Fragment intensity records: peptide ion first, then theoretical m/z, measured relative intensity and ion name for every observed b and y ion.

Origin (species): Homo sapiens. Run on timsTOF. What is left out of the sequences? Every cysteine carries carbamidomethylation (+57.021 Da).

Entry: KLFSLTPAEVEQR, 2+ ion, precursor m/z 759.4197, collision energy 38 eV
242.19	15	b2
303.18	60	y2
389.25	47	b3
589.37	48	b5
660.33	72	y5
690.42	47	b6
731.37	56	y6
828.42	75	y7
929.47	100	y8
987.55	21	b9
1042.55	67	y9
1129.58	72	y10
1215.66	65	b11
1276.65	18	y11

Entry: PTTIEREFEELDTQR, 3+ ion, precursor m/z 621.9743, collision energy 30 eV
404.23	3	y3
519.25	9	y8²⁺
519.25	51	y4
552.27	20	b9²⁺
616.79	41	b10²⁺
632.34	20	y5
661.82	34	y10²⁺
761.38	3	y6
782.88	49	y12²⁺
833.41	100	y13²⁺
883.93	53	y14²⁺
890.42	20	y7
1037.49	18	y8

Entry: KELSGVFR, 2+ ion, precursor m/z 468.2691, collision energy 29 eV
258.14	10	b2
322.19	35	y2
421.26	18	y3
458.26	13	b4
478.28	28	y4
565.31	38	y5
614.35	24	b6
678.39	100	y6
807.44	44	y7

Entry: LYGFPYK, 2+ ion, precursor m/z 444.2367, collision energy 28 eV
277.15	71	b2
310.18	40	y2
334.18	80	b3
407.23	67	y3
554.30	62	y4
611.32	60	y5
774.38	100	y6

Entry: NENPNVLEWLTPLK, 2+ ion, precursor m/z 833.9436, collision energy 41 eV
357.25	79	y3
358.14	96	b3
458.30	40	y4
569.23	62	b5
571.38	100	y5
668.30	23	b6
886.50	94	y7
999.59	64	y8
1098.66	22	y9
1209.59	22	b10
1309.75	85	y11

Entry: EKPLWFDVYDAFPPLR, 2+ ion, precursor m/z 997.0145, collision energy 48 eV
355.20	80	b3
385.26	100	y3
468.28	66	b4
482.31	73	y4
629.38	48	y5
654.36	47	b5
700.41	32	y6
801.43	29	b6
815.44	38	y7
916.46	66	b7
978.50	45	y8
1077.57	77	y9
1192.60	36	y10
1339.67	40	y11

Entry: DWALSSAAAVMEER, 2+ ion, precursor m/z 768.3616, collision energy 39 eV
302.11	68	b2
304.16	97	y2
373.15	59	b3
433.20	100	y3
486.23	34	b4
564.24	39	y4
573.27	66	b5
663.31	16	y5
731.34	27	b7
734.35	41	y6
802.37	35	b8
805.39	53	y7
873.41	34	b9
876.42	55	y8
963.46	38	y9
1050.49	58	y10
1103.52	19	b11
1163.57	17	y11
1232.56	26	b12
1234.61	37	y12